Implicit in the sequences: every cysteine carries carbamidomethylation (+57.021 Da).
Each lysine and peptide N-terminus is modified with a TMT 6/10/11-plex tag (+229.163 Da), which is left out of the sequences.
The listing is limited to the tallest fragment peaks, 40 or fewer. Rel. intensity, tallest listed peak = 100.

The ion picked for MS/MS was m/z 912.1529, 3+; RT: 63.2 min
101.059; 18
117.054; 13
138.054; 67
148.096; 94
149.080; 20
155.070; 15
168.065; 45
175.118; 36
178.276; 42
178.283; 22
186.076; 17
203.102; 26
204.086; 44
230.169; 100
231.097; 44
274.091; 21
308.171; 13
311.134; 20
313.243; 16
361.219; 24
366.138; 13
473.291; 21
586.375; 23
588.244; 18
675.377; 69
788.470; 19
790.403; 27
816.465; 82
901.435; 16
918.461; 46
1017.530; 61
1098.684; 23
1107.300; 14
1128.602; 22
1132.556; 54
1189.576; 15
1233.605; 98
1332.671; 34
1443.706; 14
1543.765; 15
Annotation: y1 +R = 175.12 | y3 +SV = 361.22 | y6 +NSI = 675.38 | y7 +D = 790.40 | y8 +Q = 918.46 | y9 +V = 1017.53 | y10 +D = 1132.56 | y11 +T = 1233.61 | y12 +V = 1332.67 | y8-17 = 901.44 | y13-17 = 1443.71 | y14-64 = 1543.77 | int. PSQM[+15.9949]Q = 588.24 | intact tag = 230.17
Sequences that fit: {"IDKPSQM[+15.9949]QVTDVQDNSISVR": 0.90}
Chemical formula: C109[13C]8H198N30[15N]2O40S
Calculated monoisotopic mass: 2733.4373 Da
Backbone bonds with an ion: 9 of 19
Cleavage: one end was not made by the enzyme
Residues whose order the peaks leave open: I1-Q8, N15-I17, S18-V19

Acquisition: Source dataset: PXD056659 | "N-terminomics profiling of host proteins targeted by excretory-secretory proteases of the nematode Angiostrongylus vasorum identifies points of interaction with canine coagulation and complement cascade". Species listed for the study: Canis lupus familiaris and Angiostrongylus vasorum. Experimental condition: material: serum; health: healthy; tmt channels: Angiostrongylus vasorum ESP-treated and PBS control, 5 dogs each; extract: post-polymer N-terminal peptides (TAILS). Proteins were cut into peptides with trypsin. These are HCD spectra acquired on Orbitrap Fusion Lumos.